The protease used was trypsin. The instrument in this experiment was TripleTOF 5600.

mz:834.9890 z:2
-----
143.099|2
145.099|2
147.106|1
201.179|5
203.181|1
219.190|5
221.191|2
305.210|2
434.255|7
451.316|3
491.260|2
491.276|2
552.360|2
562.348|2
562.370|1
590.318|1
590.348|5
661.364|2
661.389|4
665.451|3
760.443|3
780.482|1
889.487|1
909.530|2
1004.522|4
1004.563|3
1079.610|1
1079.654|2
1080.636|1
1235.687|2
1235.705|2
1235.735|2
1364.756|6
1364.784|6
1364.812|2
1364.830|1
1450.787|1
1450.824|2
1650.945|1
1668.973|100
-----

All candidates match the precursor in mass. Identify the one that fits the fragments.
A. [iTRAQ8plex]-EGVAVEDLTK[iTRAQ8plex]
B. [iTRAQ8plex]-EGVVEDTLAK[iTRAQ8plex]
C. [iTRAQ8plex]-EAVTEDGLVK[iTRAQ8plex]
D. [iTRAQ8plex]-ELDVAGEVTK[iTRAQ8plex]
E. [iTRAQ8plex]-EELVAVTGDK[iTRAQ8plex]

The answer is [iTRAQ8plex]-EGVAVEDLTK[iTRAQ8plex], option A.

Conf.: 0.99
Annotation: [(305.210, "intact tag"), (434.255, "b1"), (451.316, "y1"), (491.276, "b2"), (552.360, "y2"), (562.348, "a3"), (590.348, "b3"), (661.389, "b4"), (665.451, "y3"), (760.443, "b5"), (780.482, "y4"), (889.487, "b6"), (909.530, "y5"), (1004.522, "b7"), (1079.610, "y7"), (1235.705, "y9")]